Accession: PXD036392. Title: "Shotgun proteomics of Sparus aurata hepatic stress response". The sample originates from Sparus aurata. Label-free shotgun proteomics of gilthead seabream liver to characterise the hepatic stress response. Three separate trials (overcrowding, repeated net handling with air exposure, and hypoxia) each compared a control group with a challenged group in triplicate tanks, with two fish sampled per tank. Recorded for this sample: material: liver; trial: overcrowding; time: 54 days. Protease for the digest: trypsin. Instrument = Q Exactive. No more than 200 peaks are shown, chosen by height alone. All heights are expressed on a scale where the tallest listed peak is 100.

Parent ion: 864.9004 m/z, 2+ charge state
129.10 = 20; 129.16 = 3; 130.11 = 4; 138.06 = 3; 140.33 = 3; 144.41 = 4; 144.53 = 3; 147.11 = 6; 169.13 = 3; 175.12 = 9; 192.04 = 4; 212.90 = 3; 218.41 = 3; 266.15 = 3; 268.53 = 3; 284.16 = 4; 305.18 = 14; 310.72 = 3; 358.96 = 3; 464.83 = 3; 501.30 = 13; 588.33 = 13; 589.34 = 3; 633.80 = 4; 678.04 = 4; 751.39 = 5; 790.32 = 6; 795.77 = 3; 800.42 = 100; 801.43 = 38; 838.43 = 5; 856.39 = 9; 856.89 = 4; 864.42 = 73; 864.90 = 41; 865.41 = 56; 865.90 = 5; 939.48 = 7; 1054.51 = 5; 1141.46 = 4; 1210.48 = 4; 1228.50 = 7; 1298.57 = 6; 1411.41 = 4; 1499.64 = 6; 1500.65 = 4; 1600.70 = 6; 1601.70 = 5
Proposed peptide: KTSNEDDTSYSPVSAK 99%
Mass error: +0.7 ppm; Share of listed intensity explained: 49%; Bonds covered: 11 of 15; From protein: Lysosome membrane protein 2-like (LOC115592573, A0A671V615); Protein positions: 470-485; Organism: Sparus aurata; Measured neutral mass: 1727.786 Da; Order not fixed by the main ion series: S3-N4, E5-D6, P12-V13, S14-A15
Ions assigned: y1-H2O = 129.10, y1-H2O isotope = 130.11, y1 = 147.11, internal-SPV-H2O = 266.15, internal-SPV = 284.16, y3 = 305.18, y5 = 501.30, y6 = 588.33, y6 isotope = 589.34, y7 = 751.39, b7 = 790.32, y8 = 838.43, prec-NH3(2+) = 856.39, prec-NH3(2+) isotope = 856.89, prec(2+) = 864.90, prec(2+) isotope = 865.41, prec(2+) 2nd isotope = 865.90, y9 = 939.48, y10 = 1054.51, b10 = 1141.46, b11-H2O = 1210.48, b11 = 1228.50, y12 = 1298.57, y14 = 1499.64, y14 isotope = 1500.65, y15 = 1600.70, y15 isotope = 1601.70